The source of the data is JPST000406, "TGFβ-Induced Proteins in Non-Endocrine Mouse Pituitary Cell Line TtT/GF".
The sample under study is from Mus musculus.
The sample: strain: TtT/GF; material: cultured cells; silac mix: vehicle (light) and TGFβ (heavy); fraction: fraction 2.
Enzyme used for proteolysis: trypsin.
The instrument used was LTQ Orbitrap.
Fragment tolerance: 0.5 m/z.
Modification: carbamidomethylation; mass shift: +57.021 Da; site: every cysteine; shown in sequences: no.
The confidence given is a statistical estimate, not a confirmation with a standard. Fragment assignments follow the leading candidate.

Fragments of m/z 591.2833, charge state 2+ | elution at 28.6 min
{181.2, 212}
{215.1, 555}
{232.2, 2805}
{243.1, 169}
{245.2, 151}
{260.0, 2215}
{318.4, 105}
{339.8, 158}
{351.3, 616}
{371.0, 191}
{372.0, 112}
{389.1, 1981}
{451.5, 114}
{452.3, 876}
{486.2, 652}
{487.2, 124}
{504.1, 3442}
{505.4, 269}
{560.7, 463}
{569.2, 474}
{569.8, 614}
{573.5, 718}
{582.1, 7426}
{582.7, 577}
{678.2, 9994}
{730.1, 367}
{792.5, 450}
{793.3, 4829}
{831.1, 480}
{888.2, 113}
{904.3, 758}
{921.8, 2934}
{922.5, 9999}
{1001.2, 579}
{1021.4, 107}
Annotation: 922.5 is y_8 | 678.2 is y_6 | 582.1 is prec-H2O^2 | 793.3 is y_7 | 504.1 is b_4 | 232.2 is a_2 | 260.0 is b_2 | 389.1 is b_3 | 452.3 is y_4 | 904.3 is y_8-H2O | 486.2 is b_4-H2O | 351.3 is y_3 | 1001.2 is b_9 | 831.1 is b_7 | 730.1 is b_6 | 181.2 is y_1 | 371.0 is b_3-H2O | 487.2 is b_4-H2O M+1 | 888.2 is b_8
Proposed sequence: CVEDPETGLR[Label:13C(6)]
Match confidence: 0.99
PTMs: a heavy SILAC label on R10 | Formula: C41[13C]6H78N14O19S | Calculated mass: 1180.5490 Da | Precursor mass error: +2.6 ppm | Matched intensity: 86% | Backbone bonds with an ion: 7 of 9 | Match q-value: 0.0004 | Protein match: Plectin (Plec, Q9QXS1) | Species: Mus musculus | Measured neutral mass: 1180.552 Da | Residues whose order the peaks leave open: C1-V2, P5-E6